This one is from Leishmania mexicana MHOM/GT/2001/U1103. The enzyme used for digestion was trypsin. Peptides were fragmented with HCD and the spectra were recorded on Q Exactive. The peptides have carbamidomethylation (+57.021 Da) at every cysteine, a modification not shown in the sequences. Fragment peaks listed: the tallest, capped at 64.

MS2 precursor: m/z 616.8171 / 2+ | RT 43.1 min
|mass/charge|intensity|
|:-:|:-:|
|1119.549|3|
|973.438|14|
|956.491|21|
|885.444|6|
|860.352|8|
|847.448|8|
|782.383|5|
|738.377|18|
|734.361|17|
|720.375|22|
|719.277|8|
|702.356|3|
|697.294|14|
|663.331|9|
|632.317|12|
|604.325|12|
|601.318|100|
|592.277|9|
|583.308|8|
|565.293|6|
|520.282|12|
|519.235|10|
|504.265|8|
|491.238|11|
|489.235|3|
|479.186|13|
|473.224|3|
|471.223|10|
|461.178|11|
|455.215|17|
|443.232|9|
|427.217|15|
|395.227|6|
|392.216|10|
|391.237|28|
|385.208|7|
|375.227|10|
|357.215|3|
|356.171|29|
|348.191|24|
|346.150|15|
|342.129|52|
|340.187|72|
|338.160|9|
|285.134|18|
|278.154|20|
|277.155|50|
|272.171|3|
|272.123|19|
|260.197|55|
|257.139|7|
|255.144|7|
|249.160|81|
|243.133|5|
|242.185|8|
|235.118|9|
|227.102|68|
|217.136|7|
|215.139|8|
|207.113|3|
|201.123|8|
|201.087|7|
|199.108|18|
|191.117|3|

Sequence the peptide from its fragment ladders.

For precursor m/z 616.8171 and charge 2+: neutral mass 1231.620 Da.

Stepping through the y ions from the C-terminus, beginning from water plus a proton (19.018):
y2 260.197: +241.179 = a gap (could be K + L/I, in either order)
y3 375.227: +115.030 = D
y4 504.265: +129.038 = E
y5 601.318: +97.053 = P
y6 738.377: +137.059 = H
y7 885.444: +147.067 = F
y8 956.491: +71.047 = A
y9 1119.549: +163.058 = Y
The gap from the last y ion to the whole peptide (MH+) is 113.08, which corresponds to L/I

b series read N-terminus first; origin at a proton (1.007):
b2 277.155: +276.148 = a gap (could be L/I + Y, in either order)
b3 348.191: +71.036 = A
b5 632.317: +284.126 = a gap (could be F + H, in either order)
b? 973.438: +341.121 = a gap of unknown composition
Whole peptide (MH+, less water) minus the last b ion: 241.18 = a gap (could be K + L/I, in either order)

The steps fix LYAFHPED<gap 241.179>, where a mass stands for residues that they leave open. Any L could be I.

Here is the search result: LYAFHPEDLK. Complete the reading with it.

241.179: LK, 241.179 by calculation
The peptide's calculated mass is 1231.624 Da.

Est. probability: 0.99
What each peak is:
ion	m/z
y_2	260.197
y_3	375.227
y_4	504.265
y_5	601.318
y_6	738.377
y_7	885.444
y_8	956.491
y_9	1119.549
b_2	277.155
b_3	348.191
b_5	632.317
b_8	973.438
y_2-18	242.185
y_3-18	357.215
y_5-18	583.308
y_6-18	720.375
a_2	249.160
a_5	604.325
internal PE-28	199.108
internal PE	227.102
internal HP	235.118
internal FH-28	257.139
internal FH	285.134
internal PED	342.129
internal AFH	356.171
internal PEDL	455.215
internal HPED	479.186
internal YAFH	519.235